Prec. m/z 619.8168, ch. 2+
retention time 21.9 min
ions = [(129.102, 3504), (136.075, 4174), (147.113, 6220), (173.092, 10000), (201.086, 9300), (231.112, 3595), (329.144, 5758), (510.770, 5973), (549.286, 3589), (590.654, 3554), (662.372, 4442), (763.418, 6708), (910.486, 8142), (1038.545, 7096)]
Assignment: AEQFTLDTSVK, 0.99
Elemental formula: C54H87N13O20; Calculated mass: 1237.6190 Da; Mass error: +0.0 ppm; Cleavages seen: 6 of 10; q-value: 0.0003; Precursor neutral mass: 1237.619 Da; Order not shown by the fragments: A1-E2, D7-V10
Annotated peaks: a2 at 173.092 | b2 at 201.086 | y8 at 910.486 | y9 at 1038.545 | y7 at 763.418 | y1 at 147.113 | y9-H2O++ at 510.770 | b3 at 329.144 | y6 at 662.372 | y5 at 549.286 | y1-H2O at 129.102

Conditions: Sample conditions: material: biological traces on historical clothing; extract: SDS-PAGE single band, trypsin digest. Enzyme: trypsin. The experiment used Orbitrap Astral as its mass spectrometer.